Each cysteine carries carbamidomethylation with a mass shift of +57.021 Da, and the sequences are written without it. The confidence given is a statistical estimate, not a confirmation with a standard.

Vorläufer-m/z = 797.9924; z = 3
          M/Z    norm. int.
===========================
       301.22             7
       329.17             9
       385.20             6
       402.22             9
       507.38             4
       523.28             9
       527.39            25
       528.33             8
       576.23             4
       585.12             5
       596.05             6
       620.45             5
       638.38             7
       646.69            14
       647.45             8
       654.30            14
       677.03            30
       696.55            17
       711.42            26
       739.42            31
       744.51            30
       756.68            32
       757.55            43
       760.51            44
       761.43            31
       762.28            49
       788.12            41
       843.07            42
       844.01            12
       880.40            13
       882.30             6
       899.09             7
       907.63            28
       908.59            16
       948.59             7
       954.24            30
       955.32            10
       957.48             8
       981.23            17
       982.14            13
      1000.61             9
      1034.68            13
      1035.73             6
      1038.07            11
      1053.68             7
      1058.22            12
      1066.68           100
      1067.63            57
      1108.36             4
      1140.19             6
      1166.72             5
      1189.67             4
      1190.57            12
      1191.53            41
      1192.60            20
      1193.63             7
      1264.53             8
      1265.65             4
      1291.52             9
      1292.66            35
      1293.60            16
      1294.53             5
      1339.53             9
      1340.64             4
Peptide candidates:
* LFGNM[Oxidation]EGDCPSDWKTDSTCR 99%
PTMs: oxidation on M5
Chemical formula: C97H146N28O37S3
Calculated monoisotopic mass: 2390.9566 Da
Mass error: -0.5 ppm
Explained intensity: 40%
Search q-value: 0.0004
Precursor neutral mass: 2390.955 Da
Stretches of unproven order: G7-D8, P10-D12, W13-K14, S17-R20
Ions assigned: 523.28 is y4; 527.39 is y8(2+); 638.38 is y5; 654.30 is y16(3+); 677.03 is y11(2+); 711.42 is y18(3+); 739.42 is y6; 756.68 is y12(2+); 760.51 is y19(3+); 843.07 is y14(2+); 880.40 is b8; 907.63 is y15(2+); 981.23 is y16(2+); 1038.07 is y17(2+); 1053.68 is y8; 1066.68 is y18(2+); 1140.19 is y19(2+); 1339.53 is b12; 1340.64 is b12 M+1

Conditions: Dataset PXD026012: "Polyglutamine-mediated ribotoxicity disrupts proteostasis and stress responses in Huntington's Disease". Species listed for the study: Homo sapiens and Mus musculus. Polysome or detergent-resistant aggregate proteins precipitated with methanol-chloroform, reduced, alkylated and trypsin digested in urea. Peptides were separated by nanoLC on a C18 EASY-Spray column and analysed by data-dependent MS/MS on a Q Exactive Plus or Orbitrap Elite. Sample conditions: method: CID, ion trap MS/MS peak list (MaxQuant). Protease for the digest: trypsin. The fragment scans are low resolution (about ±0.5 m/z).